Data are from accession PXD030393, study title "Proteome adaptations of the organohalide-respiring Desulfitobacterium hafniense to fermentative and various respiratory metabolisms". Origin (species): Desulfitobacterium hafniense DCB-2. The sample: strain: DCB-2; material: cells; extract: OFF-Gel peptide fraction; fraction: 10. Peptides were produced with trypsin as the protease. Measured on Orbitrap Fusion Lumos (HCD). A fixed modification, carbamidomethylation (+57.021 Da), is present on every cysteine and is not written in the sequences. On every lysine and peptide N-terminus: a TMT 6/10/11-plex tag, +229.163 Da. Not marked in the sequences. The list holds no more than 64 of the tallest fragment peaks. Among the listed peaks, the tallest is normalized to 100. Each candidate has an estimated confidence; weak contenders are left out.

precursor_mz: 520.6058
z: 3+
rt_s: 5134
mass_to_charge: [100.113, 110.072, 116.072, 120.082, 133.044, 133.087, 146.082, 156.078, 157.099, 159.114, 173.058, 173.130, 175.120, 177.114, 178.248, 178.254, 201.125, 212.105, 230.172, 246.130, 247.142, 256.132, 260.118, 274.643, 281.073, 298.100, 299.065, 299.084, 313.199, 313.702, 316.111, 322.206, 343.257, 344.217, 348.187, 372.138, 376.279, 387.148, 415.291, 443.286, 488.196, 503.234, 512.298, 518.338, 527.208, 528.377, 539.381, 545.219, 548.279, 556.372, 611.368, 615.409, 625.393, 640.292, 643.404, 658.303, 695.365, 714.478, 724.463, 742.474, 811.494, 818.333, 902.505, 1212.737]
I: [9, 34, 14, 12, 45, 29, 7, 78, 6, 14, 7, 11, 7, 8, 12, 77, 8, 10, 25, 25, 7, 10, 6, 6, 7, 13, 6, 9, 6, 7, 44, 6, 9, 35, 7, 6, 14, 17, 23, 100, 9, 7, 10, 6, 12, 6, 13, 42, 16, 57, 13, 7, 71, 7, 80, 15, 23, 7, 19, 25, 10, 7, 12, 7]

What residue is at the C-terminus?
Histidine, symbol H.

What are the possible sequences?
#1 NVISVCLGTACH (secure)

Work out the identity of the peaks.
m/z 443.286: b2
m/z 643.404: b4
m/z 156.078: y1
m/z 625.393: b4-H2O
m/z 556.372: b3
m/z 133.044: immonium C(cam)
m/z 316.111: y2
m/z 545.219: y5
m/z 344.217: b1
m/z 110.072: immonium H
m/z 230.172: tag ion
m/z 742.474: b5
m/z 415.291: a2
m/z 724.463: b5-H2O
m/z 387.148: y3
m/z 658.303: y6
m/z 298.100: y2-H2O
m/z 902.505: b6
m/z 527.208: y5-H2O
m/z 173.130: internal IS-CO
m/z 488.196: y4
m/z 201.125: internal IS
m/z 714.478: a5
m/z 818.333: y7
m/z 640.292: y6-H2O
m/z 615.409: a4
m/z 528.377: a3

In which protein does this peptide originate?
NADH dehydrogenase (Ubiquinone) 24 kDa subunit (Dhaf_1396, B8G2D4), residues 81 to 92.

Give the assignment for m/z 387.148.
m/z 387.148 corresponds to y3, i.e. the last 3 residues (ACH), charge 1+.

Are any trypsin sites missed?
The peptide contains none.